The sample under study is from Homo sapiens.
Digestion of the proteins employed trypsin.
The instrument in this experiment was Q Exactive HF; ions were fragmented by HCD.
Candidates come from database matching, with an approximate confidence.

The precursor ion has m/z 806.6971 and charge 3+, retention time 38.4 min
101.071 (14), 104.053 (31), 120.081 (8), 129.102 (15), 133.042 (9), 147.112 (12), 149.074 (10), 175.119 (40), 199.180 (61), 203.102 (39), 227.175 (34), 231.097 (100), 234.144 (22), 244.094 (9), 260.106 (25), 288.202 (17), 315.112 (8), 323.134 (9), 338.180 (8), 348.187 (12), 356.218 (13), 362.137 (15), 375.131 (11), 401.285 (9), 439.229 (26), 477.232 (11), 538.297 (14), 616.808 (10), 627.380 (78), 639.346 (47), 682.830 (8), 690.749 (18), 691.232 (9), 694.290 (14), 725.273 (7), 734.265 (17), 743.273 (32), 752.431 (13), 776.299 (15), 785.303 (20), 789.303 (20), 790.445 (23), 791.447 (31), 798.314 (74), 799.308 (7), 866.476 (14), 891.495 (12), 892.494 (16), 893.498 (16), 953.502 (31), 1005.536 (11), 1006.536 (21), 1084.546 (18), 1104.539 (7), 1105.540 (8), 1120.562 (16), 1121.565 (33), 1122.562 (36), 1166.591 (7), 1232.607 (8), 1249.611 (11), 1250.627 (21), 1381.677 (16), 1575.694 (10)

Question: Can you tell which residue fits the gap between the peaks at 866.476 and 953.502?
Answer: The gap comes to 87.026. The residue that fits is serine (S), residue mass 87.032.

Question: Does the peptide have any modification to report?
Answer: Yes, it is modified: oxidation on M8 and carbamidomethylation on C10.

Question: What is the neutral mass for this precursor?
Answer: 2417.069 Da; that is (m/z − 1.00728) times 3.

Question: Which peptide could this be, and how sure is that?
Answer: LIEAEDNM[Oxidation]NC[Carbamidomethyl]QMSNITVTYR
ID confidence: 90%
Could also be: LIEAEDNMNC[Carbamidomethyl]QM[Oxidation]SNITVTYR (prob. 5%)
Localization is not certain.

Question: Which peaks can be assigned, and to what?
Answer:
199.180: a_2
639.346: y_5
175.119: y_1
227.175: b_2
104.053: Imm-M
953.502: y_8
439.229: y_3
1084.546: y_9
538.297: y_4
101.071: Imm-Q
866.476: y_7
752.431: y_6
356.218: b_3
133.042: Imm-C(cam)
338.180: y_2

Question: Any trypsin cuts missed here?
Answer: Missed cleavages: none.

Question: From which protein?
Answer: Small nuclear ribonucleoprotein Sm D3 (SNRPD3, P62318), residues 32 to 51.

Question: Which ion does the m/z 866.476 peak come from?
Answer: The peak at m/z 866.476 is y_7: the last 7 residues (NITVTYR), charge 1+.

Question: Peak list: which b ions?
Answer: b2 and b3.